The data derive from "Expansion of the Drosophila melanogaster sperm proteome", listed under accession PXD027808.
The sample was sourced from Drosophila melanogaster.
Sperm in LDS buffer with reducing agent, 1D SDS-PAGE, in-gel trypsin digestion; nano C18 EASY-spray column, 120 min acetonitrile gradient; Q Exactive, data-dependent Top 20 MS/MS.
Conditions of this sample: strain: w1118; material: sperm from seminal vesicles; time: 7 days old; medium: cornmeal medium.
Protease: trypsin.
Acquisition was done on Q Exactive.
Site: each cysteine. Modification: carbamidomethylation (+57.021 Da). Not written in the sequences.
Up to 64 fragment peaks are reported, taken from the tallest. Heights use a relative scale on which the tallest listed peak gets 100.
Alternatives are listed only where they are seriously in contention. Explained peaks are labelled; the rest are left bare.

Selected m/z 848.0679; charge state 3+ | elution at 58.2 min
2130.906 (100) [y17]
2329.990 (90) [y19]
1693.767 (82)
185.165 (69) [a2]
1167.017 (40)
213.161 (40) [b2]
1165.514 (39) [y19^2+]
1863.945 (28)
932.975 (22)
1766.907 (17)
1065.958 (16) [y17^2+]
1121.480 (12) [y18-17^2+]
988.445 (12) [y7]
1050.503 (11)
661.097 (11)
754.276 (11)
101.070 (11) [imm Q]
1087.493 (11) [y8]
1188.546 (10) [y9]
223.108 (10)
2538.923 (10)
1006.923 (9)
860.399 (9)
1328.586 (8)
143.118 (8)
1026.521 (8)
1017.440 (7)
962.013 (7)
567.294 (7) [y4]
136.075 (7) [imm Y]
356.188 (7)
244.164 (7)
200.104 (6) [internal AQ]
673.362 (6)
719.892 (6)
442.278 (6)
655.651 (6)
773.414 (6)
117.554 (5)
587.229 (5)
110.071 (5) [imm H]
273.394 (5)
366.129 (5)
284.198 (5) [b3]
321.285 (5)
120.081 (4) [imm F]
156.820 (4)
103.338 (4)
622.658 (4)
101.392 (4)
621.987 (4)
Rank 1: VIAQGQQEESHFTVEEYYQTR
ID confidence: 90%
Molecular formula: C111H164N30O39; Calculated mass: 2541.1772 Da; Mass error: +1.8 ppm; Intensity explained: 53%; Cleavages seen: 7 of 20; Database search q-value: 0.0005; Protein: LD23292p (Mcr, Q9VLT3); Residues: 309-329; Organism: Drosophila melanogaster; Measured neutral mass: 2541.182 Da; Order not fixed by the main ion series: V1-I2, G5-F12, E15-Y17, Y18-R21